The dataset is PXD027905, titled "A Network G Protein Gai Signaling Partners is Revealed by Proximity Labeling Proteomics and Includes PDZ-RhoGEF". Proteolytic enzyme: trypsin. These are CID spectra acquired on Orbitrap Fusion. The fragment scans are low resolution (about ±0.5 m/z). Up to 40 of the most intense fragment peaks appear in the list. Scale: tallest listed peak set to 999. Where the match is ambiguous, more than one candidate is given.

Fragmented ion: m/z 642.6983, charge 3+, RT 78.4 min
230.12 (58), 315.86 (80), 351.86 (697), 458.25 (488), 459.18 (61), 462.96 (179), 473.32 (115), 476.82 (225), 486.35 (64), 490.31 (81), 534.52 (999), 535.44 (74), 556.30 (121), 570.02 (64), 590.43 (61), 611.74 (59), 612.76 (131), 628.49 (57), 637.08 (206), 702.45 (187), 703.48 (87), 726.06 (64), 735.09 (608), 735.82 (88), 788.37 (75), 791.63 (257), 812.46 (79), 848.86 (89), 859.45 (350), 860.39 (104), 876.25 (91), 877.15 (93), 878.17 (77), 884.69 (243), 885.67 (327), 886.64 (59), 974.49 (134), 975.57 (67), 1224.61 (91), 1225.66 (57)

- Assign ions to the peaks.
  [(458.25, "y4"), (230.12, "y4(2+)"), (788.37, "y7 +NTD"), (859.45, "y8 +A"), (974.49, "y9 +D"), (1224.61, "y11 +LH"), (612.76, "y11(2+)"), (702.45, "b2 +(tmt)-K(tmt)D"), (351.86, "b2(2+)"), (476.82, "b4(2+) +LH"), (534.52, "b5(2+) +D"), (570.02, "b6(2+) +A"), (735.09, "b9(2+) +NTD"), (490.31, "b9(3+)"), (791.63, "b10(2+) +L"), (876.25, "b12(2+) +IG"), (726.06, "b9-H2O(2+)"), (556.30, "y10(2+) or y5-NH3"), (637.08, "prec-H2O(3+)"), (459.18, "y4 iso1"), (703.48, "b2 iso1"), (860.39, "y8 iso1"), (975.57, "y9 iso1"), (1225.66, "y11 iso1")]

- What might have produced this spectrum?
  (tmt)-K(tmt)DLHDANTDLIGR
Estimated probability: 99%